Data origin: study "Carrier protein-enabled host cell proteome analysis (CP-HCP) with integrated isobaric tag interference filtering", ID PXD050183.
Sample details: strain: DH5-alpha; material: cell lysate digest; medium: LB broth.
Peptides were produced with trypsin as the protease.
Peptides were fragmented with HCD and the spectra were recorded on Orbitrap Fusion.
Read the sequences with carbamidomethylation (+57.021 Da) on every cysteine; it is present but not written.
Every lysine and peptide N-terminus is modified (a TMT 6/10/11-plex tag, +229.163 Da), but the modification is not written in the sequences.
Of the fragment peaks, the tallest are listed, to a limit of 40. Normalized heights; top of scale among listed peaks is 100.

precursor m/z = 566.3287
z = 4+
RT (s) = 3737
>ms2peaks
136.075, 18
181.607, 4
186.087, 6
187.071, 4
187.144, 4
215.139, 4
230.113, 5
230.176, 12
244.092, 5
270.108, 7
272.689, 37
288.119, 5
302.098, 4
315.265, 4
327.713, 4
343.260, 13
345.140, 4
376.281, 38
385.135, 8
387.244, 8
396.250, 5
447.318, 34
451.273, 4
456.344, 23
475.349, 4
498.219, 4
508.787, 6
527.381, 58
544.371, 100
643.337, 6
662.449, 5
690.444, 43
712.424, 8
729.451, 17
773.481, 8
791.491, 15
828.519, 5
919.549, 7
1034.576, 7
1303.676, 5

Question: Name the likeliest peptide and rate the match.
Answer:
* IIAYTQDGETLVGQPAK, probability 0.99

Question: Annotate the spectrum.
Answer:
y1+ +K 376.281
y2+ +A 447.318
y3+ +P 544.371
y3++ 272.689
y5+ +GQ 729.451
y6+ +V 828.519
b1+ +I 343.260
b2+ +I 456.344
b3+ +A 527.381
b4+ +Y 690.444
b5+ +T 791.491
b6+ +Q 919.549
b7+ +D 1034.576
y5-NH3+ 712.424
b5-H2O+ 773.481
b10-H2O+ 1303.676
a1+ 315.265
a4+ 662.449
immonium Y 136.075

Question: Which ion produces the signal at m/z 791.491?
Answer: It is b5+ at m/z 791.491: the first 5 residues (IIAYT), charge 1+.